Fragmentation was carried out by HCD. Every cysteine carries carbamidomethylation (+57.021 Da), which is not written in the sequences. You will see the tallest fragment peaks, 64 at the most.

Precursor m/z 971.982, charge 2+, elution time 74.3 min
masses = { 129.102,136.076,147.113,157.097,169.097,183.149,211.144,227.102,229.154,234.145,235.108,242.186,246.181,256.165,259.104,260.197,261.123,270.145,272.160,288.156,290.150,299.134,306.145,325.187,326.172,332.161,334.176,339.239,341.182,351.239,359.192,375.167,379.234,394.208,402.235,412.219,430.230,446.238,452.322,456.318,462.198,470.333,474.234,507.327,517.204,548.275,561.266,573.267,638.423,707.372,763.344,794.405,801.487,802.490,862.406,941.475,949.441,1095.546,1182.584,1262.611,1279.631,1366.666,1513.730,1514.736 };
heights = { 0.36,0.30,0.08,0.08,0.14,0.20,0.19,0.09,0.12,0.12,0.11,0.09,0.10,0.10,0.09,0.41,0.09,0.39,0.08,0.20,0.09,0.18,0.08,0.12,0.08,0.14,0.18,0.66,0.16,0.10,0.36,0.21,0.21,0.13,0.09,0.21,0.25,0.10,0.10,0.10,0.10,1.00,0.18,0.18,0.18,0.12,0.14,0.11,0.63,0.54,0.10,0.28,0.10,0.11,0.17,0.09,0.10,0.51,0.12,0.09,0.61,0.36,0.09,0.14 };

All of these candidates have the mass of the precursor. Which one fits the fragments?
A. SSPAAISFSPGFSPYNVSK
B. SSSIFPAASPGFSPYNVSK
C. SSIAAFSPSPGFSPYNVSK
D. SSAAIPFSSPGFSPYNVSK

C fits best. Matched b and y ions per candidate: 8 for A, 8 for B, 14 for C and 10 for D.

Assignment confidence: very strong, 99%
Fragment annotation:
1279.631,y12
707.372,y6
1095.546,y10
270.145,b3-H2O
359.192,b4
129.102,y1-H2O
1366.666,y13
136.076,Imm-Y
794.405,y7
430.230,b5
412.219,b5-H2O
375.167,internal PYN
288.156,b3
474.234,internal PYNV
341.182,b4-H2O
332.161,internal FSP
1514.736,y14 13C
561.266,internal PYNVS
548.275,y10++
234.145,y2
1182.584,y11
573.267,internal PSPGFS
256.165,internal IAA
462.198,internal SPYN
941.475,y8
1513.730,y14
402.235,a5
1262.611,y12-NH3
290.150,internal AAF
272.160,internal SIA
306.145,internal AFS
147.113,y1